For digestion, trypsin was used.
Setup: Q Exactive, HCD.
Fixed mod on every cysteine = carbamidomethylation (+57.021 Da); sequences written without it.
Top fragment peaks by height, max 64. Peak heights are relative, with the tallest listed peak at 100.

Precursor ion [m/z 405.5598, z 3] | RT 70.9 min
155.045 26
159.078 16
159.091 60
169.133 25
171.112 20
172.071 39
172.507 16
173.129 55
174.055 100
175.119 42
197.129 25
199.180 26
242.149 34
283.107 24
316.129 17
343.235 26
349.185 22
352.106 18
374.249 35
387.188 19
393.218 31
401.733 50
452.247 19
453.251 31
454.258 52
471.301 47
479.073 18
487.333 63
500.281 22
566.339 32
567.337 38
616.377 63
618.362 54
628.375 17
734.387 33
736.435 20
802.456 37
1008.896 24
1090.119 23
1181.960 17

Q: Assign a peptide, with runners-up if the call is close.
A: GNAGIWEIAKR
Confidence: 99%
Could also be: nothing close

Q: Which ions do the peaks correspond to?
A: y1 at 175.119, y3 at 374.249, y4 at 487.333, y5 at 616.377, y6 at 802.456, y6++ at 401.733, b2 at 172.071, y6-NH3++ at 393.218, b2-NH3 at 155.045, b4-NH3 at 283.107, int. AGI at 242.149, Imm-W at 159.091

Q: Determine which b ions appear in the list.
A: b2.

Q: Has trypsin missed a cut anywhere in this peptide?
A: 1 skipped, after K10.

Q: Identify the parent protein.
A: Phosphoribosylamine--glycine ligase (purD, O66949), residues 33 to 43.